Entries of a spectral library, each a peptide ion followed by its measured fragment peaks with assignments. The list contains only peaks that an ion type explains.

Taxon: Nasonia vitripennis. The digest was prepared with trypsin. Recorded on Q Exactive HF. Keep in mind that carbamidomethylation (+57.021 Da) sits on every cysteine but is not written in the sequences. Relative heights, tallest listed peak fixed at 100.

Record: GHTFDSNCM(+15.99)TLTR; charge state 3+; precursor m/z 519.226
BEGIN PEAKS
110.072 / 23 <Imm-H>
120.081 / 24 <Imm-F>
133.043 / 25 <Imm-C(cam)>
167.093 / 14 <a2>
175.119 / 52 <y1>
195.088 / 69 <b2>
236.647 / 16 <y4-H2O++>
259.140 / 9 <y2-NH3>
276.167 / 54 <y2>
296.135 / 27 <b3>
389.250 / 56 <y3>
399.184 / 18 <y6++>
472.286 / 16 <y4-H2O>
490.298 / 100 <y4>
540.218 / 11 <b5-H2O>
558.229 / 27 <b5>
573.335 / 31 <y5-CH4SO>
619.323 / 9 <y5-H2O>
627.251 / 16 <b6-H2O>
637.331 / 25 <y5>
645.257 / 16 <b6>
733.367 / 20 <y6-CH4SO>
741.289 / 12 <b7-H2O>
759.302 / 19 <b7>
797.367 / 18 <y6>
END PEAKS
Match probability: 99%

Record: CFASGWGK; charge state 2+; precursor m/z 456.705
BEGIN PEAKS
84.081 / 38 <Imm-K-NH3>
120.081 / 64 <Imm-F>
129.102 / 76 <y1-H2O>
130.086 / 28 <y1-NH3>
133.043 / 45 <a1>
147.112 / 57 <y1>
159.091 / 15 <Imm-W>
186.123 / 18 <y2-H2O>
204.134 / 36 <y2>
280.111 / 100 <a2>
308.105 / 18 <b2>
379.144 / 10 <b3>
390.212 / 10 <y3>
402.177 / 6 <internal ASGW>
447.698 / 9 <prec-H2O++>
534.264 / 31 <y5>
605.302 / 61 <y6>
752.367 / 8 <y7>
END PEAKS
Match probability: 99%

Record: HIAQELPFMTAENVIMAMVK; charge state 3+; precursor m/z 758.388
BEGIN PEAKS
173.092 / 4 <internal TA>
201.087 / 4 <internal AE>
214.118 / 2 <internal NV>
215.084 / 4 <internal MT-H2O>
217.133 / 14 <internal PF-CO>
223.155 / 9 <a2>
233.095 / 3 <internal MT>
244.092 / 3 <internal EN>
245.128 / 12 <internal PF>
246.180 / 8 <y2>
251.149 / 11 <b2>
316.168 / 4 <internal IMA>
322.186 / 3 <b3>
334.126 / 2 <internal MAM>
343.160 / 2 <internal ENV>
346.689 / 8 <b6++>
376.168 / 3 <internal PFM>
377.221 / 8 <y3>
395.216 / 13 <b7++>
414.199 / 2 <internal AENV>
433.192 / 3 <internal MAMV>
448.260 / 12 <y4>
450.247 / 5 <b4>
468.751 / 3 <b8++>
477.214 / 4 <internal PFMT>
575.789 / 5 <b10-H2O++>
579.292 / 45 <b5>
584.793 / 3 <b10++>
611.307 / 6 <b11-H2O++>
664.374 / 11 <a6>
674.368 / 3 <b6-H2O>
692.374 / 100 <b6>
782.382 / 4 <b14-H2O++>
905.494 / 18 <y8>
936.493 / 37 <b8>
1017.515 / 3 <y9-NH3>
1034.535 / 20 <y9>
1067.534 / 11 <b9>
1105.572 / 14 <y10>
1150.571 / 3 <b10-H2O>
1168.590 / 3 <b10>
1189.595 / 3 <y11-NH3>
1206.620 / 18 <y11>
1337.655 / 6 <y12>
1581.781 / 3 <b14>
END PEAKS
Match probability: 99%

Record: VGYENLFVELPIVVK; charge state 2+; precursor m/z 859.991
BEGIN PEAKS
120.081 / 15 <Imm-F>
129.102 / 18 <a2>
130.086 / 6 <y1-NH3>
136.075 / 58 <Imm-Y>
147.112 / 13 <y1>
183.149 / 6 <internal LP-CO>
193.097 / 6 <internal GY-CO>
211.143 / 9 <internal LP>
221.091 / 7 <internal GY>
228.133 / 8 <internal NL>
244.091 / 8 <internal EN>
246.180 / 14 <y2>
293.112 / 12 <internal YE>
310.212 / 17 <internal PIV>
320.159 / 14 <b3>
345.248 / 13 <y3>
350.132 / 10 <internal GYE>
357.174 / 8 <internal ENL>
375.202 / 6 <internal NLF>
376.186 / 6 <internal FVE>
407.155 / 7 <internal YEN>
409.281 / 8 <internal PIVV>
421.208 / 7 <a4>
449.202 / 11 <b4>
489.272 / 7 <internal LFVE>
546.217 / 21 <b5-NH3>
555.385 / 62 <y5>
563.243 / 8 <b5>
648.336 / 6 <a6>
659.303 / 13 <b6-NH3>
668.469 / 22 <y6>
676.328 / 16 <b6>
797.512 / 39 <y7>
806.363 / 7 <b7-NH3>
823.403 / 6 <b7>
896.580 / 56 <y8>
1043.647 / 100 <y9>
1156.736 / 17 <y10>
1270.775 / 23 <y11>
1399.809 / 9 <y12>
END PEAKS
Match probability: 99%

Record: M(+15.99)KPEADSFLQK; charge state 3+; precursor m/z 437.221
BEGIN PEAKS
101.071 / 6 <Imm-Q>
104.053 / 5 <Imm-M>
120.081 / 77 <Imm-F>
129.102 / 100 <y1-H2O>
130.086 / 27 <y1-NH3>
147.113 / 67 <y1>
212.139 / 5 <b2-CH4SO>
257.161 / 20 <y2-H2O>
258.148 / 23 <y2-NH3>
275.171 / 22 <y2>
276.137 / 10 <b2>
298.140 / 5 <internal PEA>
388.255 / 40 <y3>
413.165 / 6 <internal PEAD>
535.325 / 20 <y4>
622.357 / 24 <y5>
737.379 / 11 <y6>
END PEAKS
Match probability: 99%